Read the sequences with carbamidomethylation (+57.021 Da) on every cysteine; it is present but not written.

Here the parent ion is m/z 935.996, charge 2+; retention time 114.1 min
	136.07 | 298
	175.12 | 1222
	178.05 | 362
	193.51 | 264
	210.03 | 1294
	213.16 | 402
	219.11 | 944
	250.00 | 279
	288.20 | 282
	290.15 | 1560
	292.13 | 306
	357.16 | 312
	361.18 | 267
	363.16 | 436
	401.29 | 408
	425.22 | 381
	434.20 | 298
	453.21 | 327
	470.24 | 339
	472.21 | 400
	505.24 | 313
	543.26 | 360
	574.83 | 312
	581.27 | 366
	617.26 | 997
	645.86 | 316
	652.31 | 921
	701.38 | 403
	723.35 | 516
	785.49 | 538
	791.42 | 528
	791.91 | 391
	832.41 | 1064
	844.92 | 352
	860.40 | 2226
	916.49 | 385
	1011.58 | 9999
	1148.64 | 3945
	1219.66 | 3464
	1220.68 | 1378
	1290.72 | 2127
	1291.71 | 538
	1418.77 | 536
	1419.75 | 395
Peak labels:
  175.12 y1
  288.20 y2
  401.29 y3
  785.49 y7
  1011.58 y9
  1148.64 y10
  574.83 y10²⁺
  1219.66 y11
  1290.72 y12
  645.86 y12²⁺
  1418.77 y13
  791.42 y14²⁺
  219.11 b2
  290.15 b3
  453.21 b4
  581.27 b5
  652.31 b6
  723.35 b7
  860.40 b8
  701.38 y13-NH3²⁺
  425.22 a4
  832.41 a8
  292.13 internal YQ
  363.16 internal AYQ
  434.20 internal AAYQ
  136.07 Y immonium
Sequence: FAAYQAAHPELAAELLR (almost certain, 99%)
Elemental formula: C86H131N23O24; Cleavages seen: 11 of 16; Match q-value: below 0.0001; From protein: Transketolase (tktA, Q9I5Y8); Protein's organism: Pseudomonas aeruginosa; Measured neutral mass: 1869.977 Da

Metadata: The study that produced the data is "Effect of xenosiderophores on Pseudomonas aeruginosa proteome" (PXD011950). Species: Pseudomonas aeruginosa PAO1. Conditions of this sample: strain: PAO1; material: cell lysate; medium: iron-starvation medium. Enzyme: trypsin. Mass spectrometer: Q Exactive.